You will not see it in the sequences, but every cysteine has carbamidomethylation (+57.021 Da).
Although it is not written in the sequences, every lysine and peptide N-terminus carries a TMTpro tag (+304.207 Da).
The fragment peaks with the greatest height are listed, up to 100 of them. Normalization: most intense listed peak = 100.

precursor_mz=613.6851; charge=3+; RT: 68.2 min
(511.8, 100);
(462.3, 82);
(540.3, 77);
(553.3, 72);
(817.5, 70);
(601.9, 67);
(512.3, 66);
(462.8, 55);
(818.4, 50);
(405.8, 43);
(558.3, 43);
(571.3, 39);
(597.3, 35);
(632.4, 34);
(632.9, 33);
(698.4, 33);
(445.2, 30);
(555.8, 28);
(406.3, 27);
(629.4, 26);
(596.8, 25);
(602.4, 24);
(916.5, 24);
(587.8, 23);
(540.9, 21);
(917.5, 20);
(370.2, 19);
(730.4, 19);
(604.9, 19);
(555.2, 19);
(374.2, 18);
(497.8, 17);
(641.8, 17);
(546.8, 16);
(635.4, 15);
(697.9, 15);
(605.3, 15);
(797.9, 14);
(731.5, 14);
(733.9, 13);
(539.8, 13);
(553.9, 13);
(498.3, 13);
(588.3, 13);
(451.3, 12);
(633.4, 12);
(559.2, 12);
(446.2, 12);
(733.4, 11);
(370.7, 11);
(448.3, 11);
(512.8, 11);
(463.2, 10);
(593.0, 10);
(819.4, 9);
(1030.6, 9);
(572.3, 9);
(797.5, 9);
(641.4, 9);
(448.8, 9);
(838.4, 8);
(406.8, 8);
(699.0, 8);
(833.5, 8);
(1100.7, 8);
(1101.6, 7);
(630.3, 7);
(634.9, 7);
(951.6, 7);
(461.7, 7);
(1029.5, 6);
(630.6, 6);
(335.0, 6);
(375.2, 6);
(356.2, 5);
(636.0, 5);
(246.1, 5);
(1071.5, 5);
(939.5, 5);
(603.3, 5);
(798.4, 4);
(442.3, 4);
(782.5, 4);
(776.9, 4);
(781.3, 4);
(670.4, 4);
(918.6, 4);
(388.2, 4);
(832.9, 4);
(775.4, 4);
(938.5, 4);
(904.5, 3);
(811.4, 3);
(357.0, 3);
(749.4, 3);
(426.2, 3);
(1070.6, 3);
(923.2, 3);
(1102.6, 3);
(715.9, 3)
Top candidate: EHPAALVSTALAQAR
Estimated confidence: 99%
Modified residues: only the fixed ones
Theoretical neutral mass: 1838.0335 Da
Precursor mass error: -0.0 ppm
Intensity explained: 50%
Backbone bonds with an ion: 12 of 14
From protein: Uncharacterized protein (KY5_4847c, A0A291QEK5)
Measured neutral mass: 1838.033 Da
Stretches of unproven order: E1-H2, P3-A4
Ion assignments:
- y2, 246.1
- y3-H2O, 356.2
- b4 2+, 370.2
- y3, 374.2
- y3 13C, 375.2
- b5 2+, 405.8
- y4, 445.2
- y4 13C, 446.2
- b6 2+, 462.3
- b7 2+, 511.8
- y5-H2O, 540.3
- b2-H2O, 553.3
- b8 2+, 555.8
- y5, 558.3
- y5 13C, 559.2
- b2, 571.3
- b2 13C, 572.3
- b9-H2O 2+, 596.8
- y6, 629.4
- y6 13C, 630.3
- b10-H2O 2+, 632.4
- y13 2+, 635.4
- b10 2+, 641.8
- b11 2+, 697.9
- y7, 730.4
- b12 2+, 733.4
- b13 2+, 797.9
- y8, 817.5
- b14 2+, 832.9
- y9, 916.5
- y10, 1029.5
- y11, 1100.7

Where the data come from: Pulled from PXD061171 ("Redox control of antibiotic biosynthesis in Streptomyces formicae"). Sample: Streptomyces formicae. Sample details: material: whole-cell biomass; medium: SFM agar; time: 5 days growth. Enzyme: trypsin. Instrument used: Orbitrap Eclipse. Fragmentation used: CID. Fragment m/z values are accurate only to about 0.5.